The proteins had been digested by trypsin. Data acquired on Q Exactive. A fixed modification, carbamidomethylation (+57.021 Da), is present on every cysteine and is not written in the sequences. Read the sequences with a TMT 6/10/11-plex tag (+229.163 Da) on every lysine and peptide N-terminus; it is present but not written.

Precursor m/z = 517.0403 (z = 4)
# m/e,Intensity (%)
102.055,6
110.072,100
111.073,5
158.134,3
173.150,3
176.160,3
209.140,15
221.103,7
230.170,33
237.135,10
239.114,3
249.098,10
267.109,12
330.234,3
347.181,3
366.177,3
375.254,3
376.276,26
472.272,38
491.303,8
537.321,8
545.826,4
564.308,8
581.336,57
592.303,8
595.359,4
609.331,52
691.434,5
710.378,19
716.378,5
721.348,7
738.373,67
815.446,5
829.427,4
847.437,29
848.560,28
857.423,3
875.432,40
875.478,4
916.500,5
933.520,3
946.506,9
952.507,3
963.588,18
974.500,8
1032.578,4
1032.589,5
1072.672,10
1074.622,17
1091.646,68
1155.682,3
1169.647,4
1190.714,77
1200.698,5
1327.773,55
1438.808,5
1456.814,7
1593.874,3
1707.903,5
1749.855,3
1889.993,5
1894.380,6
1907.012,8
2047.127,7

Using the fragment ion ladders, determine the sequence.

The precursor appears at m/z 517.0403 with charge 4+; its neutral mass is 2064.132 Da.

Starting from water plus a proton (19.018), the y series reads from the C-terminus:
y1 376.276: +357.258 = K(+229.16)
y2 491.303: +115.027 = D
y3 848.560: +357.257 = K(+229.16)
y4 963.588: +115.028 = D
y5 1091.646: +128.058 = Q
y6 1190.714: +99.068 = V
y7 1327.773: +137.059 = H
y8 1456.814: +129.041 = E
y9 1593.874: +137.060 = H
y10 1707.903: +114.029 = N
Subtracting the last y ion from MH+: 357.24 = Q with the terminal +229.16

b-ion series, N-terminus onward, starting at 1.007 (a proton):
b2 472.272: +471.265 = a gap, perhaps N + Q, after taking off the terminal +229.16
b3 609.331: +137.059 = H
b4 738.373: +129.042 = E
b5 875.432: +137.059 = H
b6 974.500: +99.068 = V

It matches QNHEHVQDKDK, which is 2064.132 Da by calculation.

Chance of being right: 99%
Assigned peaks: y1 (376.276) | y2 (491.303) | y3 (848.560) | y4 (963.588) | y5 (1091.646) | y6 (1190.714) | y7 (1327.773) | y8 (1456.814) | y9 (1593.874) | y10 (1707.903) | b2 (472.272) | b3 (609.331) | b4 (738.373) | b5 (875.432) | b6 (974.500) | y5-NH3 (1074.622) | y5-H2O²⁺ (537.321) | y8-H2O (1438.808) | b3-NH3 (592.303) | b4-NH3 (721.348) | b5-H2O (857.423) | a1 (330.234) | a3 (581.336) | a4 (710.378) | a5 (847.437) | a6 (946.506) | int HV-CO (209.140) | int HV (237.135) | int HE-CO (239.114) | int HE-H2O (249.098) | int HE (267.109) | int EHV (366.177) | int QDKD (716.378) | imm. E (102.055) | imm. H (110.072) | tag ion (230.170) | imm. H M+1 (111.073)